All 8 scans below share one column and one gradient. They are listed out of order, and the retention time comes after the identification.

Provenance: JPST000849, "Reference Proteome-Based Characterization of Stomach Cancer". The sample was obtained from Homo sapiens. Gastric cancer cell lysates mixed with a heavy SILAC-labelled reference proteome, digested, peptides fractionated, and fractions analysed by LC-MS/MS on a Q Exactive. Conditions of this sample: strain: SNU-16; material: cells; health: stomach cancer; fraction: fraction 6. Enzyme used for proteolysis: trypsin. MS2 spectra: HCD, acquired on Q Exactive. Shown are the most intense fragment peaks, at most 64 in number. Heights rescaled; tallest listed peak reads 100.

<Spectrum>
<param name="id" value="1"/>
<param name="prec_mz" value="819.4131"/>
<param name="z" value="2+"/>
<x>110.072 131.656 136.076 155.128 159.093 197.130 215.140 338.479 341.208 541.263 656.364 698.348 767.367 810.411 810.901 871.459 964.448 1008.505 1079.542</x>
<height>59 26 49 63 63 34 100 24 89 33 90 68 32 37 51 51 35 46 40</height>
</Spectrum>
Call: EISSAAAHSQPFAWK[Label:13C(6)15N(2)] (confidence 0.99)
Fragment assignments: {"y1": 155.128, "y2": 341.208, "y5": 656.364, "y7": 871.459, "y8": 1008.505, "y9": 1079.542, "y13++": 698.348, "b8": 767.367, "b6-H2O": 541.263, "b10-H2O": 964.448, "a2": 215.140, "precursor-H2O++": 810.411, "precursor-NH3++": 810.901, "imm(H)": 110.072, "imm(W)": 159.093}
Elution time: 56.5 minutes

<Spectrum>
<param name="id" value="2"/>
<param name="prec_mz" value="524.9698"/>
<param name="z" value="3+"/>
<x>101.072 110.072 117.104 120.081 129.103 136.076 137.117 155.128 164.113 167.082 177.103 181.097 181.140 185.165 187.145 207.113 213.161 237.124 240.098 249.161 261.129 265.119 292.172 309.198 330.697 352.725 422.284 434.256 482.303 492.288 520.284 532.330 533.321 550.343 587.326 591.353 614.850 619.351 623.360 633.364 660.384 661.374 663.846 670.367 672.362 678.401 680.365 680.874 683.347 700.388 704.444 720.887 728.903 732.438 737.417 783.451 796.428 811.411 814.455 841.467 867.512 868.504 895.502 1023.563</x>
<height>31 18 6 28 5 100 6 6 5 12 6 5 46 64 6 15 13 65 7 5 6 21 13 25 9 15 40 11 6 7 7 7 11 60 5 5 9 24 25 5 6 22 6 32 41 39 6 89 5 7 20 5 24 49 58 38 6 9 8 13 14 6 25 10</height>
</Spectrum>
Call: VIDR[Label:13C(6)]ELYQQLQR[Label:13C(6)] (confidence 0.99)
Fragment assignments: {"y1": 181.140, "y2": 309.198, "y3": 422.284, "y4": 550.343, "y5": 678.401, "y6": 841.467, "y9++": 623.360, "y10++": 680.874, "y11++": 737.417, "b2": 213.161, "b5": 619.351, "b6": 732.438, "b7": 895.502, "b8": 1023.563, "y1-NH3": 164.113, "y2-NH3": 292.172, "y4-H2O": 532.330, "y4-NH3": 533.321, "y5-NH3": 661.374, "y9-NH3++": 614.850, "y10-NH3++": 672.362, "y11-NH3++": 728.903, "a2": 185.165, "a6": 704.444, "a7": 867.512, "int(IDR[Label:13C(6)]E)": 520.284, "imm(Q)": 101.072, "imm(Y)": 136.076}
Elution time: 57.2 minutes

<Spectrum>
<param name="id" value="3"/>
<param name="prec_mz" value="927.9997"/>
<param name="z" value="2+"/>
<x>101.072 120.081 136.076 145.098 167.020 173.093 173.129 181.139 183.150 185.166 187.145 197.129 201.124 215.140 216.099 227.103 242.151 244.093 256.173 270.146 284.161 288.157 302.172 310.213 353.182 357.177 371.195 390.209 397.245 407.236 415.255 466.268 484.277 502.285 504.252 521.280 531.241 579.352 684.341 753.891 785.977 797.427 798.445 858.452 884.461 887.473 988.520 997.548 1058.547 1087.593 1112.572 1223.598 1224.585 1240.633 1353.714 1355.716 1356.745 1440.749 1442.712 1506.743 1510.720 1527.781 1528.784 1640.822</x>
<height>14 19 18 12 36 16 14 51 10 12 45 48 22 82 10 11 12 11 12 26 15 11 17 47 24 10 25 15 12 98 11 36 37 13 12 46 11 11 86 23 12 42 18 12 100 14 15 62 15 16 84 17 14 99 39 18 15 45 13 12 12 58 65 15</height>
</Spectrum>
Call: ITISSLQDLSIYNPER[Label:13C(6)] (confidence 0.99)
Fragment assignments: {"y1": 181.139, "y3": 407.236, "y4": 521.280, "y5": 684.341, "y6": 797.427, "y7": 884.461, "y8": 997.548, "y9": 1112.572, "y10": 1240.633, "y11": 1353.714, "y12": 1440.749, "y13": 1527.781, "b2": 215.140, "b4": 415.255, "b5": 502.285, "b8": 858.452, "y3-NH3": 390.209, "y4-NH3": 504.252, "y10-NH3": 1223.598, "b2-H2O": 197.129, "b3-H2O": 310.213, "b4-H2O": 397.245, "b5-H2O": 484.277, "b14-NH3": 1528.784, "a2": 187.145, "int(IS-CO)": 173.129, "int(IS)": 201.124, "int(QD-CO)": 216.099, "int(PE)": 227.103, "int(LQ)": 242.151, "int(QD)": 244.093, "int(ISS-H2O)": 270.146, "int(TIS-H2O)": 284.161, "int(ISS)": 288.157, "int(TIS)": 302.172, "int(LQD)": 357.177, "imm(Q)": 101.072, "imm(Y)": 136.076}
Elution time: 90.9 minutes

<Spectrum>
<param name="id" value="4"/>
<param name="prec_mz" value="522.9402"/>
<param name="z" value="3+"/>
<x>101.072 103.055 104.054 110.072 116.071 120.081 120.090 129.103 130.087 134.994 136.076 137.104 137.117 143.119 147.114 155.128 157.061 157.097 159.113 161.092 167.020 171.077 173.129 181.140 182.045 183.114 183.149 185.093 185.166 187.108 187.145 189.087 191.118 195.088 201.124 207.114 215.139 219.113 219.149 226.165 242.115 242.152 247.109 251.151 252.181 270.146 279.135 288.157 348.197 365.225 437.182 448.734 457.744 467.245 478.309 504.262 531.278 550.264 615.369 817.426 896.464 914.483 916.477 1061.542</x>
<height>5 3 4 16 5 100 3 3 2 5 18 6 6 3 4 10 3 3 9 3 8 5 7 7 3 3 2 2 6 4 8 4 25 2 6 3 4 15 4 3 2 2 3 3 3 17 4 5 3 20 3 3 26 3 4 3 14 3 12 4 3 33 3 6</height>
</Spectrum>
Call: FASTVFPSDHIPSR[Label:13C(6)] (confidence 0.99)
Fragment assignments: {"y1": 181.140, "y3": 365.225, "y3++": 183.114, "y4": 478.309, "y5": 615.369, "y7": 817.426, "y8": 914.483, "y8++": 457.744, "y9": 1061.542, "y9++": 531.278, "b2": 219.113, "y3-NH3": 348.197, "y8-H2O": 896.464, "y8-H2O++": 448.734, "a2": 191.118, "int(PS-CO)": 157.097, "int(ST-CO)": 161.092, "int(ST-H2O)": 171.077, "int(TV-CO)": 173.129, "int(PS)": 185.093, "int(ST)": 189.087, "int(TV)": 201.124, "int(HI)": 251.151, "int(STV-H2O)": 270.146, "int(STV)": 288.157, "int(PSDH)": 437.182, "int(PSDHI)": 550.264, "imm(H)": 110.072, "imm(F)": 120.081}
Elution time: 61.9 minutes

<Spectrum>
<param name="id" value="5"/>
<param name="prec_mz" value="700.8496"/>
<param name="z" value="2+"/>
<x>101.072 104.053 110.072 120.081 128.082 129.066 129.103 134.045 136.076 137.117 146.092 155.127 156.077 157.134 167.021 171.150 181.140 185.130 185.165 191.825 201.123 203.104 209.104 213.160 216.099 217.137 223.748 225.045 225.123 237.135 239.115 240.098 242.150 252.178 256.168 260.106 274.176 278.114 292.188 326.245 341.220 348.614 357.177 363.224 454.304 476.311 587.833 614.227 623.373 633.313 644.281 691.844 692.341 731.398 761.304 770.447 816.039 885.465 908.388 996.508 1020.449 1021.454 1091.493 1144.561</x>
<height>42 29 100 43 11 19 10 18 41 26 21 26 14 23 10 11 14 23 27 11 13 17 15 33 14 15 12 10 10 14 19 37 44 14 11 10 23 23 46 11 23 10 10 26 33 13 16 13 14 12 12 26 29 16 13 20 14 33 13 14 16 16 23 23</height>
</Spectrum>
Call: QQMQDFFLAHK[Label:13C(6)15N(2)] (confidence 0.99)
Fragment assignments: {"y1": 155.127, "y2": 292.188, "y3": 363.224, "y4": 476.311, "y5": 623.373, "y6": 770.447, "y7": 885.465, "y9": 1144.561, "y1-H2O": 137.117, "y2-H2O": 274.176, "y8-NH3": 996.508, "b2-H2O": 239.115, "b2-NH3": 240.098, "b5-NH3": 614.227, "b6-NH3": 761.304, "b8-H2O": 1020.449, "b8-NH3": 1021.454, "b9-H2O": 1091.493, "a1": 101.072, "precursor-H2O++": 691.844, "precursor-NH3++": 692.341, "int(LA-CO)": 157.134, "int(LA)": 185.130, "int(AH)": 209.104, "int(QM)": 260.106, "imm(M)": 104.053, "imm(H)": 110.072, "imm(F)": 120.081}
Elution time: 66.0 minutes

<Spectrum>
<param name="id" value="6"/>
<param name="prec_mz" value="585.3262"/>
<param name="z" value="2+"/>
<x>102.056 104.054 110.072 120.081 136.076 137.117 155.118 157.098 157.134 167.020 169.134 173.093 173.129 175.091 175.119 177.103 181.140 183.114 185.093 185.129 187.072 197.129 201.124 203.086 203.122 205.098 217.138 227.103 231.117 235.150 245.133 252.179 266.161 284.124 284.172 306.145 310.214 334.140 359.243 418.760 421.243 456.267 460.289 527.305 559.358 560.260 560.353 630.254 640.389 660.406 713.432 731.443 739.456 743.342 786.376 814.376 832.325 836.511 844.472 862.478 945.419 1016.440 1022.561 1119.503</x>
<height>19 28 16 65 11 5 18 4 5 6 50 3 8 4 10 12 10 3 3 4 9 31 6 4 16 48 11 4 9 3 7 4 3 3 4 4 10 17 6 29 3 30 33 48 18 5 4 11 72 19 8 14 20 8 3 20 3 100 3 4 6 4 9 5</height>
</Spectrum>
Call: FGEPVLAGFAR[Label:13C(6)] (confidence 0.99)
Fragment assignments: {"y1": 181.140, "y2": 252.179, "y4": 456.267, "y5": 527.305, "y6": 640.389, "y7": 739.456, "y8": 836.511, "y8++": 418.760, "b2": 205.098, "b3": 334.140, "y2-NH3": 235.150, "a2": 177.103, "a3": 306.145, "int(LA-CO)": 157.134, "int(PV-CO)": 169.134, "int(LA)": 185.129, "int(GE)": 187.072, "int(PV)": 197.129, "int(EP)": 227.103, "int(GEP)": 284.124, "int(PVL)": 310.214, "imm(E)": 102.056, "imm(F)": 120.081}
Elution time: 82.5 minutes

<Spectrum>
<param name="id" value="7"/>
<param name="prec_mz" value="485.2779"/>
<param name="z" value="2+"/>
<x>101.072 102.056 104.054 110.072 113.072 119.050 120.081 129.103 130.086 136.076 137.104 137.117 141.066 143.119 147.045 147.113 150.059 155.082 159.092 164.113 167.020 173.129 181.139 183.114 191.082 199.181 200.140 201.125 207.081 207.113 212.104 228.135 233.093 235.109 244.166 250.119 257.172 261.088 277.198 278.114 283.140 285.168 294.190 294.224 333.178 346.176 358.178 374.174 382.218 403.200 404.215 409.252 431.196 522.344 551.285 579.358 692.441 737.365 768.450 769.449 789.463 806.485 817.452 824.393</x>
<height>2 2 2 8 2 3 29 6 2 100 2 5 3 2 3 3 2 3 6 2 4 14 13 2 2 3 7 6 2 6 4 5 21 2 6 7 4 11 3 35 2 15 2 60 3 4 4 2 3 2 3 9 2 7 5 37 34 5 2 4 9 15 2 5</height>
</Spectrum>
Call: YNLGLDLR[Label:13C(6)] (confidence 0.99)
Fragment assignments: {"y1": 181.139, "y2": 294.224, "y3": 409.252, "y5": 579.358, "y6": 692.441, "y7": 806.485, "b2": 278.114, "y1-NH3": 164.113, "y2-NH3": 277.198, "y7-NH3": 789.463, "b2-NH3": 261.088, "b3-NH3": 374.174, "b4-NH3": 431.196, "a2": 250.119, "int(NL-CO)": 200.140, "int(NL)": 228.135, "imm(Y)": 136.076}
Elution time: 70.3 minutes

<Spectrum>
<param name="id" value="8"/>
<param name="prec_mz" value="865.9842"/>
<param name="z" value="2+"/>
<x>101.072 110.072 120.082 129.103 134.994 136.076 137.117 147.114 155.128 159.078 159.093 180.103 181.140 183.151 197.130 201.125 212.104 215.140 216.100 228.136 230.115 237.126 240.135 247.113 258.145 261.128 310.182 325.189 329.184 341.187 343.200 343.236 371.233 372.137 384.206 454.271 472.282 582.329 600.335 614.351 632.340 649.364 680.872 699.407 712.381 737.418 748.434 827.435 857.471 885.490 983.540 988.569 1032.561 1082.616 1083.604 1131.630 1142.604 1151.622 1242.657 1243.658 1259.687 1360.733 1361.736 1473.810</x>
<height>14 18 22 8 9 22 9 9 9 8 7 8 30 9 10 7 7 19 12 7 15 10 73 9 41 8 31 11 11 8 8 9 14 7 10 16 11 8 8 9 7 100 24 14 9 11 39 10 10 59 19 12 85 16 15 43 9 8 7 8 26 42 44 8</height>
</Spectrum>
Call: ASVITQVFHVPLEER[Label:13C(6)] (confidence 0.99)
Fragment assignments: {"y1": 181.140, "y2": 310.182, "y5": 649.364, "y6": 748.434, "y7": 885.490, "y8": 1032.561, "y9": 1131.630, "y10": 1259.687, "y11": 1360.733, "y11++": 680.872, "y12": 1473.810, "y12++": 737.418, "b2": 159.078, "b3": 258.145, "b4": 371.233, "b5": 472.282, "b6": 600.335, "b7": 699.407, "b9": 983.540, "b10": 1082.616, "y5-NH3": 632.340, "y10-NH3": 1242.657, "b3-H2O": 240.135, "b5-H2O": 454.271, "b6-H2O": 582.329, "a4": 343.236, "precursor-NH3++": 857.471, "int(VP)": 197.130, "int(TQ-H2O)": 212.104, "int(IT)": 215.140, "int(QV)": 228.136, "int(TQ)": 230.115, "int(ITQ-H2O)": 325.189, "int(TQV)": 329.184, "int(ITQ)": 343.200, "int(VFH)": 384.206, "imm(Q)": 101.072, "imm(H)": 110.072, "imm(F)": 120.082, "y10-NH3 isotope": 1243.658, "y11 isotope": 1361.736}
Elution time: 88.7 minutes